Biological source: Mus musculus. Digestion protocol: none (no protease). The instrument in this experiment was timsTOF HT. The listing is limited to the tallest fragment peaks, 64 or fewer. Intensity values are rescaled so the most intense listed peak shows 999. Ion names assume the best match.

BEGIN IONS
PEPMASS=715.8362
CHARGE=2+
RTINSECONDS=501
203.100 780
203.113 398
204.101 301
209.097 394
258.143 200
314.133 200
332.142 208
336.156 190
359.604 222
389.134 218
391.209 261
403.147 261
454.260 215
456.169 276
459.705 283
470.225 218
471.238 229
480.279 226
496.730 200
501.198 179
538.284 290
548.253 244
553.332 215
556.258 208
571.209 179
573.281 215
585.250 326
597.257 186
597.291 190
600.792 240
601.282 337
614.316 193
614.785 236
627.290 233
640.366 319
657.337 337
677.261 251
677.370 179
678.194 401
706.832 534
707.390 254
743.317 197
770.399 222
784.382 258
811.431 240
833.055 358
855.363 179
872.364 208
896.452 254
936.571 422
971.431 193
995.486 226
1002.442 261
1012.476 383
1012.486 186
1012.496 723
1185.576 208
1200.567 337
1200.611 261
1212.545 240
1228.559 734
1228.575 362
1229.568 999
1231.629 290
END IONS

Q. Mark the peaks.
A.
- y2, 203.100
- y3, 332.142
- b4, 454.260
- b5, 553.332
- b6, 640.366
- b9(2+), 471.238
- b10, 1012.496
- b12, 1228.575
- b12(2+), 614.785
- y3-H2O, 314.133
- b10-NH3, 995.486
- a12, 1200.567
- parent-H2O(2+), 706.832
- internal DASE, 403.147
- internal PVSDA, 470.225
- internal PVSDAD, 585.250

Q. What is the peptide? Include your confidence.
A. VEKPVSDADASEPS
P(correct): 99%

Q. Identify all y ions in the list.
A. y2 and y3.